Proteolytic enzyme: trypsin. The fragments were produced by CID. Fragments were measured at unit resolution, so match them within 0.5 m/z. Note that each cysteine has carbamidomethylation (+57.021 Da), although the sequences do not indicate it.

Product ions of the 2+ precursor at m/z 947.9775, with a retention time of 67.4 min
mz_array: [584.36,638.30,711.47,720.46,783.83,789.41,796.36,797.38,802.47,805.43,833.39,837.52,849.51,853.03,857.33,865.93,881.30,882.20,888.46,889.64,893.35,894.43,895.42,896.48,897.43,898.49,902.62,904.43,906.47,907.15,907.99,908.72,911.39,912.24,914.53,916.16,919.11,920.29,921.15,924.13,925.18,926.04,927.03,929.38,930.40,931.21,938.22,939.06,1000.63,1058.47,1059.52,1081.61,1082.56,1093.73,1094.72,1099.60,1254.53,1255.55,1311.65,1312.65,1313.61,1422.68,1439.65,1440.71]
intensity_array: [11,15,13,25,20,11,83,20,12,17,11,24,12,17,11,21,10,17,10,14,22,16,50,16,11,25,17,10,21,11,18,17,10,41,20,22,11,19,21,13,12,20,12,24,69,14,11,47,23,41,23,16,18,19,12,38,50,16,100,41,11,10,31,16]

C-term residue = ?
Arginine, written R.

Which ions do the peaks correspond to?
- b6, 584.36
- y5, 638.30
- y13++ or b8-H2O, 720.46
- y7, 796.36
- y7 isotope, 797.38
- y15++, 805.43
- b9, 837.52
- y8, 895.42
- y8 isotope, 896.48
- prec-H2O++, 939.06
- b10, 1000.63
- y9, 1058.47
- y9 isotope, 1059.52
- b11-H2O, 1081.61
- b11-NH3, 1082.56
- b11, 1099.60
- y11, 1254.53
- y11 isotope, 1255.55
- y12, 1311.65
- y12 isotope, 1312.65
- y13-NH3, 1422.68
- y13, 1439.65
- y13 isotope, 1440.71

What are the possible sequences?
GLDGIQGPVYVGTGCVFR
Probability: 0.99